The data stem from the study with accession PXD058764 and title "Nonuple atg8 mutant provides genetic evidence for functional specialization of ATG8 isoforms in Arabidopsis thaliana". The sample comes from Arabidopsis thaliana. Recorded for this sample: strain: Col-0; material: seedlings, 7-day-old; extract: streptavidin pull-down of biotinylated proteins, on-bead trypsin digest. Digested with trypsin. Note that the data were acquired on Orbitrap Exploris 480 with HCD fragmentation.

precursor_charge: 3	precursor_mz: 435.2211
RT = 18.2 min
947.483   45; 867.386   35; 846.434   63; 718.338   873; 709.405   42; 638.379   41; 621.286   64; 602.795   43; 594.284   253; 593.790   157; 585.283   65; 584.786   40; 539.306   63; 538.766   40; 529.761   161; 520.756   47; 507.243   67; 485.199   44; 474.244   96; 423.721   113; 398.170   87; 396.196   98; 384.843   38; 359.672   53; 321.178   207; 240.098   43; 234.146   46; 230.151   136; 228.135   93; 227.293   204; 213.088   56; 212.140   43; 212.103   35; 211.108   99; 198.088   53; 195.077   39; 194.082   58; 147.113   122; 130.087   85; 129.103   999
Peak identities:
y1-H2O 129.103
y7 718.338
y11-NH3++ 594.284
y3 321.178
y10-H2O++ 529.761
y11-H2O++ 593.790
internal TK 230.151
y1 147.113
y8++ 423.721
b2-NH3 211.108
y9++ 474.244
b2 228.135
internal PNAD 398.170
y1-NH3 130.087
y5 507.243
y6 621.286
y8 846.434
y7++ 359.672
y2 234.146
y9 947.483
internal PNADS 485.199
y11++ 602.795
internal TK-H2O 212.140
y10++ 538.766
internal PN 212.103
ID: VQETKPNADSSK (99%)
Molecular formula: C53H90N16O22
Mass error: -0.1 ppm
Matched intensity: 81%
Cleavages seen: 10 of 11
Observed mass: 1302.641 Da
Order not fixed by the main ion series: A8-D9